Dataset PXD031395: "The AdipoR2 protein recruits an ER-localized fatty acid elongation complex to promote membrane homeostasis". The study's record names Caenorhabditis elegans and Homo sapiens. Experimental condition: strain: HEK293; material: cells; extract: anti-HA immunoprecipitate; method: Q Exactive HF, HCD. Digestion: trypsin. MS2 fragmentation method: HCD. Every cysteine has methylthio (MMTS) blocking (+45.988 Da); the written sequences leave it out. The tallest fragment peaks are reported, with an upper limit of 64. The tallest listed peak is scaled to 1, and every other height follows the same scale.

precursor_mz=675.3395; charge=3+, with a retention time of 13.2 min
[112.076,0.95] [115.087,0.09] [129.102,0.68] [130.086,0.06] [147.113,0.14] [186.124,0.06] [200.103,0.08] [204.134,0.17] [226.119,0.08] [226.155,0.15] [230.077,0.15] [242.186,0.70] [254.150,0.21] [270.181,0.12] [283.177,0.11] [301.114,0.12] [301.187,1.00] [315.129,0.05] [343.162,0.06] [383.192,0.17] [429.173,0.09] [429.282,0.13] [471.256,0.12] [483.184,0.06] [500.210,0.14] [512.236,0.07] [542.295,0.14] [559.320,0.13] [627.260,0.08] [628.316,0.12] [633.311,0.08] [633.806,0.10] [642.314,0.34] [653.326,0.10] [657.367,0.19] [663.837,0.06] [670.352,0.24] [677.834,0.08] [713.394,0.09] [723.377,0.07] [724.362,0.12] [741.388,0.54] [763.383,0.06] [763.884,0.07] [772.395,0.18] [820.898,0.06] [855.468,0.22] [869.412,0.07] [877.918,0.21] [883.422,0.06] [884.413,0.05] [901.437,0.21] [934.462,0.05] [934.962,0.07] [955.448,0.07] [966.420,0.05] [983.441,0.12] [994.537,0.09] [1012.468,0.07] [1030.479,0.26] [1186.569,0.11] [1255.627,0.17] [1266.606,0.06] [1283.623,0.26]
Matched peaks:
129.102,y1-H2O
130.086,y1-NH3
147.113,y1
186.124,y2-H2O
200.103,internal AQ
204.134,y2
226.155,internal KP
230.077,internal ND
242.186,b2
254.150,internal PK[+27.9949]
283.177,y3-H2O
301.114,internal NDA
301.187,y3
315.129,internal DAQ
343.162,internal LND
383.192,internal PK[+27.9949]E
429.173,internal NDAQ
429.282,y4
471.256,b4
512.236,internal PK[+27.9949]EE
542.295,b5
627.260,internal PK[+27.9949]EED
633.311,y11-H2O++
633.806,y11-NH3++
642.314,y11++
653.326,b6-NH3
657.367,y6
670.352,b6
677.834,y12++
713.394,a7
723.377,b7-H2O
724.362,b7-NH3
741.388,b7
772.395,y7
883.422,y8-H2O
884.413,y8-NH3
901.437,y8
994.537,b9
1012.468,y9-H2O
1030.479,y9
1186.569,y10
1266.606,y11-NH3
1283.623,y11
Call: KLNDAQAPK[+27.9949]EEDNNKPGK
Estimated probability: 0.90
Alternative assignments: none found
Mods: formylation on K9
Elemental formula: C84H138N26O32
Calculated mass: 2022.9970 Da
Mass error: -0.2 ppm
Intensity explained: 73%
Bonds covered: 14 of 17
Protein: Immunoglobulin G-binding protein A (spa, P38507)
Taxon: Staphylococcus aureus
Measured neutral mass: 2022.997 Da
Stretches of unproven order: K1-L2, N3-D4